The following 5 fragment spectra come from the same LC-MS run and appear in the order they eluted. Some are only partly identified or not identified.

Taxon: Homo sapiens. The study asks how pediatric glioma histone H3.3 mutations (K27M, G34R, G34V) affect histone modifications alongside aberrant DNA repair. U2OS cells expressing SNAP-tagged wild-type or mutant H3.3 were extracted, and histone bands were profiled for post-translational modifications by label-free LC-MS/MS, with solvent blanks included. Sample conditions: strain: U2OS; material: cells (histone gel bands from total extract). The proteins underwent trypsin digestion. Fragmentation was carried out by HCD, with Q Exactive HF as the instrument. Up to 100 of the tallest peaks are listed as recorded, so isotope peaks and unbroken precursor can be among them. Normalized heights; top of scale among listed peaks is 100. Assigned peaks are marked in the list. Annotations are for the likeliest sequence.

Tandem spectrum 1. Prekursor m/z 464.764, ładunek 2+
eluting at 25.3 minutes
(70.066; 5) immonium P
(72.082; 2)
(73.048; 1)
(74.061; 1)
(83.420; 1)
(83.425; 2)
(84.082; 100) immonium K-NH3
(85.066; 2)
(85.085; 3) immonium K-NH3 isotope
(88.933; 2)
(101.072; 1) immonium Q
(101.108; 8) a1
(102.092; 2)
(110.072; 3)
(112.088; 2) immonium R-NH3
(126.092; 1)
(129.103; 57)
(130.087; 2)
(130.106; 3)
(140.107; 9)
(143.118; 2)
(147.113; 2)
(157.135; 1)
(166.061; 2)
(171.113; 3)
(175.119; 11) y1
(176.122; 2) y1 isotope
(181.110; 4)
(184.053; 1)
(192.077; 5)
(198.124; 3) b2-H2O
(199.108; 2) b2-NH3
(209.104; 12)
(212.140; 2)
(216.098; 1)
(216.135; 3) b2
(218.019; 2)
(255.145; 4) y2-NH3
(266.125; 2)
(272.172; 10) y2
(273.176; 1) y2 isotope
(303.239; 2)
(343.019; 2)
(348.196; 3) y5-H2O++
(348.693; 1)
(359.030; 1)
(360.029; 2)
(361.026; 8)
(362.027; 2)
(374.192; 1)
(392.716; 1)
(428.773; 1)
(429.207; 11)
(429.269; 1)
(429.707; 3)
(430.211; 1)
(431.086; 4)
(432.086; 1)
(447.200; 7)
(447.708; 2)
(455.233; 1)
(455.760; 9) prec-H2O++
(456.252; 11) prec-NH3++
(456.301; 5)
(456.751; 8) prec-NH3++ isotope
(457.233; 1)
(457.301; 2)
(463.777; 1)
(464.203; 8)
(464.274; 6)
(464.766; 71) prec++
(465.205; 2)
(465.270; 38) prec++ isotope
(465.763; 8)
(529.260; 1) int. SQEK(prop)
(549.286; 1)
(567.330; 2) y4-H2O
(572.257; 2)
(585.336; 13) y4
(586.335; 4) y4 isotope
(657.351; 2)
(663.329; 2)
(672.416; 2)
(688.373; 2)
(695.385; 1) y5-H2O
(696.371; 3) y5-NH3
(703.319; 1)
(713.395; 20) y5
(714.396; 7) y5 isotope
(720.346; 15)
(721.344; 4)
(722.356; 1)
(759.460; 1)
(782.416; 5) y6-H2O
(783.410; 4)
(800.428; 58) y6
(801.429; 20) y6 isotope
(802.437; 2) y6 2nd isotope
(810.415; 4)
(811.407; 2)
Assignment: KSQEK(prop)PR
Confidence: fairly high
Calculated monoisotopic mass: 927.5138 Da
Share of listed intensity explained: 62%
Cleavages seen: 5 of 6
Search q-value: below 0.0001

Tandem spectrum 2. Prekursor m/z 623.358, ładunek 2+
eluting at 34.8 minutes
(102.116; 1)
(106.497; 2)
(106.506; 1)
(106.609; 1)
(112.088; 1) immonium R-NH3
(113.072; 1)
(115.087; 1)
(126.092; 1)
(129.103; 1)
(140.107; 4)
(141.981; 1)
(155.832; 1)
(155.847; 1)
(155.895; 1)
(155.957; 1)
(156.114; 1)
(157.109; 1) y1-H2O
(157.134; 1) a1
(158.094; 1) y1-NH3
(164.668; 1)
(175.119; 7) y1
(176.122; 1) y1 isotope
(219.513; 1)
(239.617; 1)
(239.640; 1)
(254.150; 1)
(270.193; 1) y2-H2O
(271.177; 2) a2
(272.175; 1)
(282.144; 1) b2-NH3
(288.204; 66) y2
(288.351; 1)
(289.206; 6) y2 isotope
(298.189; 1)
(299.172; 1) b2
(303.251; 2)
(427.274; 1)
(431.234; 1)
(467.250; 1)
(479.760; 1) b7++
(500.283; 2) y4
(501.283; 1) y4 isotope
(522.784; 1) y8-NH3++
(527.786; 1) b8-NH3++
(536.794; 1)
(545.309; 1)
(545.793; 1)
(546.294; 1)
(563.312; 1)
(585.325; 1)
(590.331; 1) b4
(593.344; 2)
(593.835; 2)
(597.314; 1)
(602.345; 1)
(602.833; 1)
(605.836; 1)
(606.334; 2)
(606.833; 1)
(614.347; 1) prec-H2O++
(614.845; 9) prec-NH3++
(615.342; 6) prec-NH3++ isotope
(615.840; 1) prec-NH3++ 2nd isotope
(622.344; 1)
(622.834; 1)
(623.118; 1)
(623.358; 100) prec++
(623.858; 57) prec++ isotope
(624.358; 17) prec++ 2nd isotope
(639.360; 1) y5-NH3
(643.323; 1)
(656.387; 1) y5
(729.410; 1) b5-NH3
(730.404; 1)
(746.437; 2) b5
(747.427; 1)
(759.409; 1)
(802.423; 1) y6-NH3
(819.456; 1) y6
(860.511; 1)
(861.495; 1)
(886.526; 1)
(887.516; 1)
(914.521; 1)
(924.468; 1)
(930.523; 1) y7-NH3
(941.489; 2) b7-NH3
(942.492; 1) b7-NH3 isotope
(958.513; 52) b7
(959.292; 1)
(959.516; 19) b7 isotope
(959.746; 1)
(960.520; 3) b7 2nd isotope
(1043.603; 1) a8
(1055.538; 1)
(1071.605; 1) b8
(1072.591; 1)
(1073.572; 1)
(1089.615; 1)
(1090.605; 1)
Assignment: K(prop)NKYRPDLR
Confidence: very low

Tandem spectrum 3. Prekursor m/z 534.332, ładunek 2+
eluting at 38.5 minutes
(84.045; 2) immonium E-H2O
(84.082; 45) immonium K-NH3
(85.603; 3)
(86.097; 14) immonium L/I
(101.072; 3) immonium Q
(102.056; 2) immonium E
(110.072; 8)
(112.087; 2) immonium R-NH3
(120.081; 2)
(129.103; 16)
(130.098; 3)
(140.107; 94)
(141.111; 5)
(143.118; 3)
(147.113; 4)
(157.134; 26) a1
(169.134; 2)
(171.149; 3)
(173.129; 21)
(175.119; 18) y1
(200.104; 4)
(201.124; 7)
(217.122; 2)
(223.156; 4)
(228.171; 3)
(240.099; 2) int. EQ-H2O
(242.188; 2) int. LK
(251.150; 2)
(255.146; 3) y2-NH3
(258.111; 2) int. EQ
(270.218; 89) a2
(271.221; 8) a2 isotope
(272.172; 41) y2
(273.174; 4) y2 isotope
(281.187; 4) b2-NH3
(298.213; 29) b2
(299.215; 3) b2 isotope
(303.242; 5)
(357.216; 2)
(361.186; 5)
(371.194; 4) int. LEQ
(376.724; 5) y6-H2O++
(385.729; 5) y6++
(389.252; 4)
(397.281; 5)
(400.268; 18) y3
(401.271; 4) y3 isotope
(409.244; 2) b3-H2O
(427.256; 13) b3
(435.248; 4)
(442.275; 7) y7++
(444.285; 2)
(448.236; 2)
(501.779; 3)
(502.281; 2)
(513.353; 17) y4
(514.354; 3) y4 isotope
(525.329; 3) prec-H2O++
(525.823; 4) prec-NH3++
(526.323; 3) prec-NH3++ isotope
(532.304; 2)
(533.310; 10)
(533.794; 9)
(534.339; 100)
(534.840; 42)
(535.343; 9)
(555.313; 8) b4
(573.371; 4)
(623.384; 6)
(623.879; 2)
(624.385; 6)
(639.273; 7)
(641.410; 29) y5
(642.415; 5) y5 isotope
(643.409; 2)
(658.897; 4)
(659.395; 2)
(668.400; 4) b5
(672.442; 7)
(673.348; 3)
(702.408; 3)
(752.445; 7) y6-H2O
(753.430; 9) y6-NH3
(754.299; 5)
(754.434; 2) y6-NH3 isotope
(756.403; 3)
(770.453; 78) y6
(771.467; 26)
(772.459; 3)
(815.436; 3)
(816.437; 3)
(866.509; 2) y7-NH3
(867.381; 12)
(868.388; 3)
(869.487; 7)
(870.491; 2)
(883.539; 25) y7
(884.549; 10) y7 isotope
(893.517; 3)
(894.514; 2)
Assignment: K(prop)LEQLKPR
Confidence: fairly high
Calculated monoisotopic mass: 1066.6499 Da
Share of listed intensity explained: 53%
Cleavages seen: 7 of 7
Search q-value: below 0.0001

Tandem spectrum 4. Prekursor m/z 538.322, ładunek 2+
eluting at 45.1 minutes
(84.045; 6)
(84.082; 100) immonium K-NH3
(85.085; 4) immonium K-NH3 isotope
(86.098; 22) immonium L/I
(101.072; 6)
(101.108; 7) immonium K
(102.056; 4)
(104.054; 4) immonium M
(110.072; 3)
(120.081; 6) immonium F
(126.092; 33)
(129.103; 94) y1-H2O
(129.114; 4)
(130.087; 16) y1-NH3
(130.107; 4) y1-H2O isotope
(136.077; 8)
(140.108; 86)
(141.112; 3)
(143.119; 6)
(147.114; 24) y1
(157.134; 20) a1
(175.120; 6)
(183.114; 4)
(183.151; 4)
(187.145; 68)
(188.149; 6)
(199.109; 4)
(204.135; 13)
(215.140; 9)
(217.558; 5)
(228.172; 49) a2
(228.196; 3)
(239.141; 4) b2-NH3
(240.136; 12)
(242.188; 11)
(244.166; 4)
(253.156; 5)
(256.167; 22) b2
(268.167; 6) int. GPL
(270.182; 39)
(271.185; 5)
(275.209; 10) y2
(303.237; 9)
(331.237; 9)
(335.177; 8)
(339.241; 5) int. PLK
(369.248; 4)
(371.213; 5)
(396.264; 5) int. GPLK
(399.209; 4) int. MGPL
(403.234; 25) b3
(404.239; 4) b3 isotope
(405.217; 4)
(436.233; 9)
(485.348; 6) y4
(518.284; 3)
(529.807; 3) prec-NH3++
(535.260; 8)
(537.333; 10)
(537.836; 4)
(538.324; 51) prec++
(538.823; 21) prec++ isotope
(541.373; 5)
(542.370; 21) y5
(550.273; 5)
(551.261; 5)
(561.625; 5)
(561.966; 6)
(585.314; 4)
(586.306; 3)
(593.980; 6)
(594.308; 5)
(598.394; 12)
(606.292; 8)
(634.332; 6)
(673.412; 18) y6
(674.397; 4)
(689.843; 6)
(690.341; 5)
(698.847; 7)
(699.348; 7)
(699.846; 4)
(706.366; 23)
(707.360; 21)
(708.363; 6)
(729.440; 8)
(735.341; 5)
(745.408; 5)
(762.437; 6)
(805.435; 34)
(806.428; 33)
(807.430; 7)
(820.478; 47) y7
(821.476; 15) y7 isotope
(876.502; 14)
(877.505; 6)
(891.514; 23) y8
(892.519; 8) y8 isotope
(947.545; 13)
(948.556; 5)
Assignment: K(prop)AFMGPLKK
Confidence: low

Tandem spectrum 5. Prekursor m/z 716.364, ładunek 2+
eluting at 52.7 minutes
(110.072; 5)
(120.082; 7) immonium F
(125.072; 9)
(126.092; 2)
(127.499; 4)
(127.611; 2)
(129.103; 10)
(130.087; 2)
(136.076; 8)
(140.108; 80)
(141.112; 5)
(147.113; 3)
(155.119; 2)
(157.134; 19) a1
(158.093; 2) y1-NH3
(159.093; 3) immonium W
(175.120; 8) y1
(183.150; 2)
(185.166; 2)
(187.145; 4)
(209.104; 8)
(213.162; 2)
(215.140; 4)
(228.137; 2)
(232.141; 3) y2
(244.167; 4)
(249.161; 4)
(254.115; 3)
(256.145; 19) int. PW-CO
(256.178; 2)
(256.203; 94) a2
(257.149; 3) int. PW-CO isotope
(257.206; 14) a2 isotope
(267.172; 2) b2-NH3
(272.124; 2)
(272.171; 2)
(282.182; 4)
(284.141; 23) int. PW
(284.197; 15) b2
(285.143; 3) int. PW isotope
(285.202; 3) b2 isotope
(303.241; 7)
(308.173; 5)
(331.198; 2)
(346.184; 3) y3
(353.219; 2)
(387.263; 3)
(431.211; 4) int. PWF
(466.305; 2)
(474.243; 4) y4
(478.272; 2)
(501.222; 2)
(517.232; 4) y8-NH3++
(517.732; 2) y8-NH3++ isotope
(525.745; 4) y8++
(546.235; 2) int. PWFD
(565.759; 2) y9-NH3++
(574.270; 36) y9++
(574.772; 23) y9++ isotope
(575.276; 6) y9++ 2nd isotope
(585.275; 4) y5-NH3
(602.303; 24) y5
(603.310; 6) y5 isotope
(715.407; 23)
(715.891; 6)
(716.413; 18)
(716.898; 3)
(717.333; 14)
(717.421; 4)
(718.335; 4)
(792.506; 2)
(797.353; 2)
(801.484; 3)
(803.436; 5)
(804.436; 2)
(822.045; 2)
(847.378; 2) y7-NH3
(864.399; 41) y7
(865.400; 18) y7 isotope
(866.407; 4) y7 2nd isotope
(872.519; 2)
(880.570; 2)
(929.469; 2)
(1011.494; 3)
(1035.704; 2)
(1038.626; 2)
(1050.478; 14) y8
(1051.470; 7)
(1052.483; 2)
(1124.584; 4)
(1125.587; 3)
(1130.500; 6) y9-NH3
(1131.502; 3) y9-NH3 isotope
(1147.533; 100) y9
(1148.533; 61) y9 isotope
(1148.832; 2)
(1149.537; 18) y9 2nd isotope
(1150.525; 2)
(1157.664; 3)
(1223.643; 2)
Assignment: K(prop)VPWFDQQNGR with an M+1 precursor
Confidence: medium